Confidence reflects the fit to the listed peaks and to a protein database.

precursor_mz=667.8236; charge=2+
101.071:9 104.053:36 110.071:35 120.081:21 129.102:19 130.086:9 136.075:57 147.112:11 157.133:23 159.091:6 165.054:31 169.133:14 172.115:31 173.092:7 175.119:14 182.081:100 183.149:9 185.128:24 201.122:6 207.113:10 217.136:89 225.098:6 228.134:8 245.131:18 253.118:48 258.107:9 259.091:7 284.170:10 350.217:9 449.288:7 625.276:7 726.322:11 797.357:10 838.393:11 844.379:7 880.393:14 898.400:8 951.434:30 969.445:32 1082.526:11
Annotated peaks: 182.081 = y1 | 253.118 = y2 | 245.131 = b2 | 625.276 = b5 | 726.322 = b6 | 797.357 = b7 | 898.400 = b8 | 969.445 = b9 | 1082.526 = b10 | 880.393 = b8-H2O | 951.434 = b9-H2O | 217.136 = a2 | 157.133 = AL-CO internal | 173.092 = TA internal | 185.128 = AL internal | 104.053 = imm(M) | 110.071 = imm(H) | 136.075 = imm(Y)
Proposed peptides: {"IMNEHTATALAY": 0.99}
Monoisotopic mass: 1333.6336 Da
Mass error: -0.7 ppm
Bonds covered: 8 of 11
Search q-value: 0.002
Measured neutral mass: 1333.633 Da

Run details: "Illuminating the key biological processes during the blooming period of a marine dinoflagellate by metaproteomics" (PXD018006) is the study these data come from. The sample was sourced from Prorocentrum donghaiense. Experimental condition: material: cells (field phytoplankton); setting: coastal sea, dinoflagellate bloom area; extract: tryptic peptides, high-pH reversed-phase fraction. Peptides were generated by digestion with trypsin. The instrument in this experiment was Q Exactive HF; ions were fragmented by HCD.